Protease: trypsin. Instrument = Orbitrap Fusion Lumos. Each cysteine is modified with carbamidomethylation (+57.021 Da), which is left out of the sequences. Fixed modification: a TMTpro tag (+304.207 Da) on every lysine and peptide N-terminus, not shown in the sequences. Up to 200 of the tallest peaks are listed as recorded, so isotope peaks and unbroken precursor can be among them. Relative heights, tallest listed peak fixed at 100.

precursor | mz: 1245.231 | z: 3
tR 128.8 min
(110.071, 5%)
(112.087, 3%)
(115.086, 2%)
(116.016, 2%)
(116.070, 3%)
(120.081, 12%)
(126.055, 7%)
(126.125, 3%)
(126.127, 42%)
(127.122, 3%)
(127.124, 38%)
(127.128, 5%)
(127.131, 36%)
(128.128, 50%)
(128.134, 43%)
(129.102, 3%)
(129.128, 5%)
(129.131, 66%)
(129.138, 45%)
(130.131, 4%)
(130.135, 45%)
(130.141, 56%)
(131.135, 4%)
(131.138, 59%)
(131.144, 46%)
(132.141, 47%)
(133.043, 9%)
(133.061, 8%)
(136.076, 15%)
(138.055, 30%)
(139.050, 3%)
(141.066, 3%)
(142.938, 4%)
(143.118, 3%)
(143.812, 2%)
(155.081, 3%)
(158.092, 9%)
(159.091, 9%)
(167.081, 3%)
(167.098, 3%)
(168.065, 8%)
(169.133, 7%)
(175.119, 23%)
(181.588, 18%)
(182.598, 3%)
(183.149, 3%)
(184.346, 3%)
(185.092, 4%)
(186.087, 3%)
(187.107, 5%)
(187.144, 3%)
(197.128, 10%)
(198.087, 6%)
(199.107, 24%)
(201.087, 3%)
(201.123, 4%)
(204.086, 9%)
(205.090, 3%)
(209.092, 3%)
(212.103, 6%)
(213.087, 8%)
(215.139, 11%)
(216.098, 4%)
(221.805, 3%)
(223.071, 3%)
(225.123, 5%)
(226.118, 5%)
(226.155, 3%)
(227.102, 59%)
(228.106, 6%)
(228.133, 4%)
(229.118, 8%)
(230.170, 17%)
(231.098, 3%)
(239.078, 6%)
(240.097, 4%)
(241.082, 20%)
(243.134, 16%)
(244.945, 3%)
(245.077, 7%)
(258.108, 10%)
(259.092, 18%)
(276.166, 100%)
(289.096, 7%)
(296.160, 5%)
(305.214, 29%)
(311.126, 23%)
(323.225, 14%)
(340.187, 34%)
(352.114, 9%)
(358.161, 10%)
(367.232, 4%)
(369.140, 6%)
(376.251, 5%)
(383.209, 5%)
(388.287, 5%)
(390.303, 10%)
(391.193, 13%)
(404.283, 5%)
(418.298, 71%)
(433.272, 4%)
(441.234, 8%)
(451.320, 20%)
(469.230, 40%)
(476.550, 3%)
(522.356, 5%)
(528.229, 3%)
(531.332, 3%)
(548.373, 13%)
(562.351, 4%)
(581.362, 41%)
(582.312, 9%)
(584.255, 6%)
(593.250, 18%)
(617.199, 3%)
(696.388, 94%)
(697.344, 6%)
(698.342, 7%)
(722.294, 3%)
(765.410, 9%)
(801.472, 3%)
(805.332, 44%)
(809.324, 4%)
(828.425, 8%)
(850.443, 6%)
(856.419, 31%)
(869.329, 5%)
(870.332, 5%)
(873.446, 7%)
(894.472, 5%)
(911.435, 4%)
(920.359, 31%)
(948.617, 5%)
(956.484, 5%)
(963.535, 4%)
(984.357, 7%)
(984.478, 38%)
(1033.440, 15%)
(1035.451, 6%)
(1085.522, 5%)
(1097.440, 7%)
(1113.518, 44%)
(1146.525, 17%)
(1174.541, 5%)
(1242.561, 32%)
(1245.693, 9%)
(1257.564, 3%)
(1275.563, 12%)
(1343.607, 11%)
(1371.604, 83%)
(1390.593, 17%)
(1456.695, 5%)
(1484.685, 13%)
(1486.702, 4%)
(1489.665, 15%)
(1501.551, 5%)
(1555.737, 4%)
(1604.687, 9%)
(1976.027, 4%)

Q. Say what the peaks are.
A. 175.119: y1; 276.166: y2; 391.193: y3; 593.250: y5; 722.294: y6; 869.329: y7; 984.357: y8; 1097.440: y9; 418.298: b1; 581.362: b2; 696.388: b3; 856.419: b4; 984.478: b5; 1113.518: b6; 1242.561: b7; 1371.604: b8; 1484.685: b9; 158.092: y1-NH3; 805.332: y7-CH4SO; 920.359: y8-CH4SO; 1033.440: y9-CH4SO; 1146.525: y10-CH4SO; 1275.563: y11-CH4SO; 1390.593: y12-CH4SO; 1489.665: y13-CH4SO; 1604.687: y14-CH4SO; 390.303: a1; 828.425: a4; 956.484: a5; 1085.522: a6; 1343.607: a8; 1456.695: a9; 199.107: int PE-CO; 201.123: int ID-CO; 209.092: int PE-H2O; 215.139: int EI-CO; 225.123: int EI-H2O; 227.102: int PE; 229.118: int ID; 231.098: int EE-CO; 240.097: int QE-H2O; 241.082: int EE-H2O; 243.134: int EI; 245.077: int DE; 258.108: int QE; 259.092: int EE; 289.096: int CQ; 340.187: int EIP; 358.161: int EID; 469.230: int EEIP; 582.312: int PELEI; 697.344: int PELEID; 112.087: immonium R-NH3; 133.043: immonium C(cam); 136.076: immonium Y; 305.214: cleaved tag; 126.125: reporter ion; 126.127: reporter ion; 127.122: reporter ion; 127.124: reporter ion; 127.128: reporter ion; 127.131: reporter ion; 128.128: reporter ion; 128.134: reporter ion; 129.128: reporter ion; 129.131: reporter ion; 129.138: reporter ion; 130.131: reporter ion; 130.135: reporter ion; 130.141: reporter ion; 131.135: reporter ion; 131.138: reporter ion; 131.144: reporter ion; 132.141: reporter ion; 228.106: int PE iso1; 870.332: y7 iso1

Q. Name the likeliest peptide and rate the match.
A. LYDCQEEEIPELEIDVDELLDM(+15.99)ESDDTR, probability 0.99

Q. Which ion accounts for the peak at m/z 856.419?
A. m/z 856.419 is due to b4, that is, the first 4 residues (LYDC), charge 1+.

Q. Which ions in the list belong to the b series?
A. b1, b2, b3, b4, b5, b6, b7, b8 and b9.

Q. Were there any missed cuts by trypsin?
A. Zero missed sites.